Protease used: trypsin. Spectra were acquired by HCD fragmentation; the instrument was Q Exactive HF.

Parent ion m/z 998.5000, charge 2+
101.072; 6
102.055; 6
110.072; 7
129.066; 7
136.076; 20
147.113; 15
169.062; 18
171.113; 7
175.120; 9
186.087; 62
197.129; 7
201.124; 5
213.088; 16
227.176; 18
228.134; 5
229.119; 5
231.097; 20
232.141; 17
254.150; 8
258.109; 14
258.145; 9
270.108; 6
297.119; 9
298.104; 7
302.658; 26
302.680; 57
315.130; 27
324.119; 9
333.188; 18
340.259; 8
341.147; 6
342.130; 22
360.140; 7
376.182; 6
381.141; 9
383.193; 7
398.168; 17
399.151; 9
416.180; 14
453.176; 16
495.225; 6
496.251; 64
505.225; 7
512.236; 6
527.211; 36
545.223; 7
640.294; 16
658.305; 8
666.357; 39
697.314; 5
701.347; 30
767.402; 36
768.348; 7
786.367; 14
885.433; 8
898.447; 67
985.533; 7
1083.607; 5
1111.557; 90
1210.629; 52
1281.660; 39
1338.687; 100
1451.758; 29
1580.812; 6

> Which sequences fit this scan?
GQETELGAVNVMTGIYTGR
Est. probability: 0.99
Lower-ranked matches: -

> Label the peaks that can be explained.
175.12: y1
232.14: y2
333.19: y3
496.25: y4
666.36: y6
767.40: y7
898.45: y8
1111.56: y10
1210.63: y11
1281.66: y12
1338.69: y13
1451.76: y14
1580.81: y15
186.09: b2
315.13: b3
416.18: b4
545.22: b5
658.31: b6
786.37: b8
885.43: b9
169.06: b2-17
297.12: b3-18
298.10: b3-17
398.17: b4-18
399.15: b4-17
527.21: b5-18
640.29: b6-18
697.31: b7-18
768.35: b8-18
129.07: internal GA
171.11: internal LG
213.09: internal ET-18
228.13: internal GAV
231.10: internal ET
258.11: internal QE
342.13: internal ETE-18
360.14: internal ETE
101.07: immonium Q
102.06: immonium E
136.08: immonium Y